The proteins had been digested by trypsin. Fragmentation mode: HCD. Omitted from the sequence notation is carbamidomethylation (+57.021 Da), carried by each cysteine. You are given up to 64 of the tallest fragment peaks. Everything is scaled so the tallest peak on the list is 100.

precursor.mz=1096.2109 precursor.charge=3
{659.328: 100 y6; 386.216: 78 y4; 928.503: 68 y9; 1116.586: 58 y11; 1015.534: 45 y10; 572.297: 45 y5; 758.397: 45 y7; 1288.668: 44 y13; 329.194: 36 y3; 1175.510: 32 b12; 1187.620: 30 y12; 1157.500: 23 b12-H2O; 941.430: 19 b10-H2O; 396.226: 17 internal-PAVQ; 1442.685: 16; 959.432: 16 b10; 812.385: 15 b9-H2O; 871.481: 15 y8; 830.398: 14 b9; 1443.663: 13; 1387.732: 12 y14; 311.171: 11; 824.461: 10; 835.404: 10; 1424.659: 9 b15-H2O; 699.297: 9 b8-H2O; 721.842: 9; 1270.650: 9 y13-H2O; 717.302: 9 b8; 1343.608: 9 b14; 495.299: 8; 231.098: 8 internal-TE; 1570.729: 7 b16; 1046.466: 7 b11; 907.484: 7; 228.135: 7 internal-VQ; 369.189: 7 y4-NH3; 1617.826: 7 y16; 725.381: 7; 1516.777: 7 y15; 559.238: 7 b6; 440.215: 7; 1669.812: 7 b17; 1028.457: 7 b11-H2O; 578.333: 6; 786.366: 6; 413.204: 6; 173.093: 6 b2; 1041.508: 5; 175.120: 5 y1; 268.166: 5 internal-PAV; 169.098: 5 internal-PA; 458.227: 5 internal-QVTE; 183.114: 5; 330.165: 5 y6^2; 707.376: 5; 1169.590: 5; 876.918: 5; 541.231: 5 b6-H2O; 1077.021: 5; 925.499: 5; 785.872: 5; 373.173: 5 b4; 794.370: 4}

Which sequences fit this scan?
TAAEGEGTLESEPAVQVTEVTATSGLVSWGPGR
Probability: 0.99

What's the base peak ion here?
m/z 659.328 is due to y6, that is, the last 6 residues (SWGPGR), charge 1+.

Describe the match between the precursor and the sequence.
The computed m/z is 1096.2073; the error is therefore +3.3 ppm.

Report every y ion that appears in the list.
y1, y3, y4, y5, y6, y7, y8, y9, y10, y11, y12, y13, y14, y15 and y16.